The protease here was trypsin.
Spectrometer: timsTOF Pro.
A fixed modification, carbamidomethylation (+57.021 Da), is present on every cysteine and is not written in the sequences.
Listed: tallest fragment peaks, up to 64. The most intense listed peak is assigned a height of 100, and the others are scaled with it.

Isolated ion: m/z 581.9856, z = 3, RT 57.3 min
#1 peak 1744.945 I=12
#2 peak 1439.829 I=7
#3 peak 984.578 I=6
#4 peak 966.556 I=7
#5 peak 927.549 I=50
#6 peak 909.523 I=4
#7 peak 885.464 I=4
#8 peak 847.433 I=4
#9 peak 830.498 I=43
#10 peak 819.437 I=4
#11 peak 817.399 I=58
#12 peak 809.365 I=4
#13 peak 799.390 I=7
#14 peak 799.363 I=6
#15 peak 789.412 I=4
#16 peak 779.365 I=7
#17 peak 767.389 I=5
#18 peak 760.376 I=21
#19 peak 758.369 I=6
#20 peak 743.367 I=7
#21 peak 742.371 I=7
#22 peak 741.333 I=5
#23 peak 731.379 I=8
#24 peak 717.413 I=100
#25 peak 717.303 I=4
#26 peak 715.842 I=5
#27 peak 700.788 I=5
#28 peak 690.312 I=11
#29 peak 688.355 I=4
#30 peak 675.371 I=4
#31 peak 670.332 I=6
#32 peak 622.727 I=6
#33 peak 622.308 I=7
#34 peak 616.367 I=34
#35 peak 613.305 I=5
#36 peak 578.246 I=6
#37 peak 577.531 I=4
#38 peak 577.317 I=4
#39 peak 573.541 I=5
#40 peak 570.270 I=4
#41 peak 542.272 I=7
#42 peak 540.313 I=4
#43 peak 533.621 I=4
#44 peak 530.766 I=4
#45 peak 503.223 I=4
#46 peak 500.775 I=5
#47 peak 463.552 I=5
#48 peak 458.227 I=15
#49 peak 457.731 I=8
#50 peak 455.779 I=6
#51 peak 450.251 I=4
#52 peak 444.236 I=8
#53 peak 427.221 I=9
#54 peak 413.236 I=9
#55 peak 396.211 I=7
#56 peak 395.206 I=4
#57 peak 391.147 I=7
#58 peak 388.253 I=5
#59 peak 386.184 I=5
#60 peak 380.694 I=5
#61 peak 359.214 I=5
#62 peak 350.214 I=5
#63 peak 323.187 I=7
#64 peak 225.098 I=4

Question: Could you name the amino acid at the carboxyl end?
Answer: Lysine, symbol K.

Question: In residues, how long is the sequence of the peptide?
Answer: Number of residues: 15.

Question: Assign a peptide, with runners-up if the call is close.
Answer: KHFEAFGPITDLQLK
Posterior probability: 0.99

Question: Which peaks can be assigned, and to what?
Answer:
  717.413 y6
  817.399 b7
  927.549 y8
  830.498 y7
  616.367 y5
  760.376 b6
  458.227 int(TDLQ)
  427.221 int(PITD)
  413.236 b3
  457.731 b8++
  731.379 y13-NH3++
  622.308 b11++
  966.556 y9-H2O
  742.371 b6-H2O
  799.390 b7-H2O
  542.272 b4
  670.332 b12-NH3++
  984.578 y9
  613.305 b5
  380.694 b6++
  388.253 y3
  359.214 y6++

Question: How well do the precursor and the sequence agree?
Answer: The expected m/z is 581.9858, making the error -0.3 ppm.

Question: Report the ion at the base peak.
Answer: m/z 717.413 is identified as y6, representing the last 6 residues (TDLQLK), charge 1+.

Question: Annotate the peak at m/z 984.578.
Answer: Ion: y9. m/z: 984.578. Corresponds to the last 9 residues (GPITDLQLK), charge 1+.

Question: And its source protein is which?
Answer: RRM domain-containing protein (EDS130_LOCUS29614, A0A815CDL2, Adineta ricciae), residues 20 to 34; the same sequence is also encoded elsewhere (other genes: 7).